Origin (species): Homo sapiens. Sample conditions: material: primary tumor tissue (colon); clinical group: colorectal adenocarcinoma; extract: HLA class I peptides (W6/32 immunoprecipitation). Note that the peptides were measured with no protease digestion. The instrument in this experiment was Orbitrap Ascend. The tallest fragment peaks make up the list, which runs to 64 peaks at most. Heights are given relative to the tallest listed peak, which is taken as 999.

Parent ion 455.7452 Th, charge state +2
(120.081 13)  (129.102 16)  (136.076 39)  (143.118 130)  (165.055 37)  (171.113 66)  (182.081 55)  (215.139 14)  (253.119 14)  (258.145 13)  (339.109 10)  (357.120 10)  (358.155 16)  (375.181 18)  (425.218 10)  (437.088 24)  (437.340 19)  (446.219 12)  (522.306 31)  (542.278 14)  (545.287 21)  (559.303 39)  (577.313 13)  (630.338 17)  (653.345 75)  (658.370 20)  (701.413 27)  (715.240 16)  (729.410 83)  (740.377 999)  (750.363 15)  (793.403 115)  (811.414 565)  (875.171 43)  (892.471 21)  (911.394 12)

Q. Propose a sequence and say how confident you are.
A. VASMRLAY
Match confidence: high

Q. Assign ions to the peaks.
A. 136.08 imm Y; 143.12 a2; 171.11 b2; 182.08 y1; 253.12 y2; 258.15 b3; 375.18 int. SMR; 446.22 int. ASMR; 522.31 y4; 545.29 b5; 653.35 y5; 658.37 b6; 701.41 a7; 729.41 b7; 740.38 y6; 793.40 y7-H2O; 811.41 y7

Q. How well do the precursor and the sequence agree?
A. The expected m/z is 455.7444, making the error +1.8 ppm.